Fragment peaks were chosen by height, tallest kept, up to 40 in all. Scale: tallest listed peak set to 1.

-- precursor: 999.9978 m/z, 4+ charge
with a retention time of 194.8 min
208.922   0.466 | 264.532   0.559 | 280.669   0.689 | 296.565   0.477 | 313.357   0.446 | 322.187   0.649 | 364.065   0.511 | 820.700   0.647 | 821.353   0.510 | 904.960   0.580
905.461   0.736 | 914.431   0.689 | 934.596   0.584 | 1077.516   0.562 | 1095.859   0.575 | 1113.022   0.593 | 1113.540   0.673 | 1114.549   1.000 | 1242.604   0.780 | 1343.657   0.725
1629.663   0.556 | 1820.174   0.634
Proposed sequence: LNHQVNFEAASAHLYLQM[+15.9949]SAWLLTQSLDSTAAFFR
Confidence in the match: about even
Measured neutral mass: 3995.962 Da
Interpreted peaks:
- 1114.549: y10
- 1242.604: y11
- 905.461: y16-NH3^2
- 1343.657: y12
- 914.431: y8
- 322.187: y2
- 1113.022: b20-NH3^2
- 904.960: b16^2
- 1095.859: b29^3
- 1077.516: b19-NH3^2

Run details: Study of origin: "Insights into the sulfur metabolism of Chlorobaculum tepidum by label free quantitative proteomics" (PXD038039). Sample: Chlorobaculum tepidum TLS. enzyme=trypsin. Fragmentation type: HCD.